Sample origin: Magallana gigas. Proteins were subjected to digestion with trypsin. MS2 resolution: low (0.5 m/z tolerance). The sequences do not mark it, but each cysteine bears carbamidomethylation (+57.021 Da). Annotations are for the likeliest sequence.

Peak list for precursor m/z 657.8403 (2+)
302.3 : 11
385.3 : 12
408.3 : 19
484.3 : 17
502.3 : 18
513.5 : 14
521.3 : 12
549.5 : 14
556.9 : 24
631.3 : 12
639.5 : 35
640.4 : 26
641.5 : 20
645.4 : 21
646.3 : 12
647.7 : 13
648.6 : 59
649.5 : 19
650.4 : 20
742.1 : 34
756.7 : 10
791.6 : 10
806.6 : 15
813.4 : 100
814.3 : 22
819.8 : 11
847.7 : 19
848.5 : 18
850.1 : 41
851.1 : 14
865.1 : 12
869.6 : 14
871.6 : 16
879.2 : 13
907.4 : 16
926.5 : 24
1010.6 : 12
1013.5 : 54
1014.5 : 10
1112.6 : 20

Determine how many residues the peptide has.
11 amino acid residues.

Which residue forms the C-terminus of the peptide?
Lysine, symbol K.

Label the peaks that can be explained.
408.3 (y3); 521.3 (y4); 650.4 (y5); 813.4 (y6); 926.5 (y7); 1013.5 (y8); 1112.6 (y9); 556.9 (y9++); 302.3 (b3); 502.3 (b5); 907.4 (b8); 484.3 (b5-H2O); 648.6 (precursor-H2O++); 814.3 (y6 13C); 1014.5 (y8 13C)

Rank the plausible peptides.
#1 MAVSLYEINFK [0.99]

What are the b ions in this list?
b3, b5 and b8.